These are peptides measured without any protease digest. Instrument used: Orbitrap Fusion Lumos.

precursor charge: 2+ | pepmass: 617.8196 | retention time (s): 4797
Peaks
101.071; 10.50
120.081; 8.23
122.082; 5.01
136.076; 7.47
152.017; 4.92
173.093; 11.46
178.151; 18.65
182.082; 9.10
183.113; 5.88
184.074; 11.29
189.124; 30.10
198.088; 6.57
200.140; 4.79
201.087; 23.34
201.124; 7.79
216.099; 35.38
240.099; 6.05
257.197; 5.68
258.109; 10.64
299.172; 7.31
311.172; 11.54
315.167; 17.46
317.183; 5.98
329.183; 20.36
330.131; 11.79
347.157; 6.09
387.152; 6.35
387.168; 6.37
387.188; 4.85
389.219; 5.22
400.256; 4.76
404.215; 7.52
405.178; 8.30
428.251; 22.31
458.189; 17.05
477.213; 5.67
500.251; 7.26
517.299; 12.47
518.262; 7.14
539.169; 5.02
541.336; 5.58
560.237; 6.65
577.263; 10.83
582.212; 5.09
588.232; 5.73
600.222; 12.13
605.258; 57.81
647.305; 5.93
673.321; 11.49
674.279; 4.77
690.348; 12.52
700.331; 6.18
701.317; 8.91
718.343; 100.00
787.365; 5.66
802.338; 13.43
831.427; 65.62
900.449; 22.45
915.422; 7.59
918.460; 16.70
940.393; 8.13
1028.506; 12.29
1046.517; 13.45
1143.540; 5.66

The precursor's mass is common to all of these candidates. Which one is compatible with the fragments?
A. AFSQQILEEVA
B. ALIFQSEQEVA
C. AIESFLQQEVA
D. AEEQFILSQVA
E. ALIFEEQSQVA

D (AEEQFILSQVA). Matched b and y ions by option: 2 for A, 2 for B, 2 for C, 12 for D and 6 for E.

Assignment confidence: near certain
Ions assigned:
- 101.071: immonium Q
- 120.081: immonium F
- 173.093: a2
- 183.113: int LS-H2O
- 189.124: y2
- 198.088: int SQ-H2O
- 201.087: b2
- 201.124: int LS
- 216.099: int SQ
- 240.099: int EQ-H2O
- 258.109: int EQ
- 299.172: y3-H2O
- 311.172: int LSQ-H2O
- 315.167: int SQV
- 317.183: y3
- 329.183: int LSQ
- 330.131: b3
- 387.152: int EEQ
- 387.168: int EQF-H2O
- 387.188: y4-NH3
- 389.219: int QFI
- 404.215: y4
- 405.178: int EQF
- 428.251: int LSQV
- 458.189: b4
- 517.299: y5
- 518.262: int EQFI
- 577.263: a5
- 588.232: b5-NH3
- 605.258: b5
- 690.348: a6
- 700.331: b6-H2O
- 701.317: b6-NH3
- 718.343: b6
- 831.427: b7
- 900.449: b8-H2O
- 918.460: b8
- 1028.506: b9-H2O
- 1046.517: b9